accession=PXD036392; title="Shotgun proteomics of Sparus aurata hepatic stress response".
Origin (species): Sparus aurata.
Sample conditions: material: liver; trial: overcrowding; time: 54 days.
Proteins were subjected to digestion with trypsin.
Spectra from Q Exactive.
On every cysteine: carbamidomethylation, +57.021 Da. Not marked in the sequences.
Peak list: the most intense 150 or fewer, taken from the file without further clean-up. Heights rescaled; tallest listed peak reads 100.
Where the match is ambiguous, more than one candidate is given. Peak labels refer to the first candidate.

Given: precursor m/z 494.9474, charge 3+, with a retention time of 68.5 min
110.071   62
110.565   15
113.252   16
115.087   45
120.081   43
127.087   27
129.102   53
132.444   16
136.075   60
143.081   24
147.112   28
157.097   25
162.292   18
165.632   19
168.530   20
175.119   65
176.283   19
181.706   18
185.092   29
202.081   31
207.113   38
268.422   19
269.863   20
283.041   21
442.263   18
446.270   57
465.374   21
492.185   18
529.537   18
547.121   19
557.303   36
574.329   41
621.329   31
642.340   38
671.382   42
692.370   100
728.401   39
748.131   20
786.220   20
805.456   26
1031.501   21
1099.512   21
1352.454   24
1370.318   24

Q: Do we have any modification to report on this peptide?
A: No, none.

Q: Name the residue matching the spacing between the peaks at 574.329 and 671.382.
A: The separation is 97.053, consistent with proline (P) at residue mass 97.053.

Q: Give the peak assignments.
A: 175.119 -> y1 | 446.270 -> y4 | 671.382 -> y6 | 574.329 -> y5 | 728.401 -> y7 | 642.340 -> b6 | 557.303 -> y5-NH3 | 621.329 -> y12++

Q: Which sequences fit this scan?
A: KIDVGEIGPQALSR (prob. 0.99)

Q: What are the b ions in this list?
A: b6.

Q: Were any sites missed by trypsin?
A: The number of missed sites is 1: after K1.

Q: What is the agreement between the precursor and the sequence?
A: The theoretical value, m/z 494.9473, yields a relative error of +0.1 ppm.